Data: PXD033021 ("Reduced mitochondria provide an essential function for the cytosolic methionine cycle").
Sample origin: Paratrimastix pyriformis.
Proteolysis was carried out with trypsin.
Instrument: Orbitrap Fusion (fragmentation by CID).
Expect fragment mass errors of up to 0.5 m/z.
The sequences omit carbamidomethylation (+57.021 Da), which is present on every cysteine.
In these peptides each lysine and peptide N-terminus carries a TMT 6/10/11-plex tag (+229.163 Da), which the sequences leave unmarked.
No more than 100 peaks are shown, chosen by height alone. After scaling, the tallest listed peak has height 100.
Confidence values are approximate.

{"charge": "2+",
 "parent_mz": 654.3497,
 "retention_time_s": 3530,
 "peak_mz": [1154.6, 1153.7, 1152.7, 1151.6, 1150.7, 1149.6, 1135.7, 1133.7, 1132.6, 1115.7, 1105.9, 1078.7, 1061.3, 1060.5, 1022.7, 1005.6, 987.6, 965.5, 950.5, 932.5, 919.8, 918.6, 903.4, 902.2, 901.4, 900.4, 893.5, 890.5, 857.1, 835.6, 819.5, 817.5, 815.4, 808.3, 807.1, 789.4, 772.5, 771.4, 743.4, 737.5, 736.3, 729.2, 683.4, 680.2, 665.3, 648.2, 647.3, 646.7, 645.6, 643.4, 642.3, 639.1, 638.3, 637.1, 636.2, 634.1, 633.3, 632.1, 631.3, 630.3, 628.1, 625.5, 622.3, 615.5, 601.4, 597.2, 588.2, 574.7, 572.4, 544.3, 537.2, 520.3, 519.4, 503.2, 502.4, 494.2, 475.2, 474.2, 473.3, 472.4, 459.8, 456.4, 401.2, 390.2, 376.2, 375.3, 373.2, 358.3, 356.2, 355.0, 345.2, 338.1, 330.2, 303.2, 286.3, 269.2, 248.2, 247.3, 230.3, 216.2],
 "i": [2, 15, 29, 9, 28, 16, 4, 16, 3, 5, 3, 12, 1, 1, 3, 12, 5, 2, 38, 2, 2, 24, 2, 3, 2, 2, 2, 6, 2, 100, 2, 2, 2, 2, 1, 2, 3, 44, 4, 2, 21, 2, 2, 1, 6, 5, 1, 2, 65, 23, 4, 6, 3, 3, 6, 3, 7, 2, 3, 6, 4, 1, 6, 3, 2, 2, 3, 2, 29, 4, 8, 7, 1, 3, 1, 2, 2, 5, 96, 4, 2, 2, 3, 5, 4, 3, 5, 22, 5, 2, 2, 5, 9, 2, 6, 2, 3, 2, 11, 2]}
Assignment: QDVAQFSQR, 0.99
Modifications: only the fixed ones
Molecular formula: C53[13C]4H91N16[15N]O18
Calculated monoisotopic mass: 1306.6833 Da
Share of listed intensity explained: 65%
Species: Paratrimastix pyriformis
Neutral mass: 1306.685 Da
Residues whose order the peaks leave open: none
Labelled peaks:
ion	m/z
y2-17	286.3
y2	303.2
a1	330.2
b1	358.3
y3-17	373.2
y3	390.2
b2-17	456.4
b2	473.3
b2 isotope	474.2
y4-17	520.3
y4	537.2
a3	544.3
b3	572.4
b4	643.4
prec-18^2	645.6
y6	736.3
y6 isotope	737.5
b5	771.4
b5 isotope	772.5
y7	835.6
a6	890.5
b6	918.6
y8	950.5
b7-18	987.6
b7	1005.6
b8-18	1115.7
b8	1133.7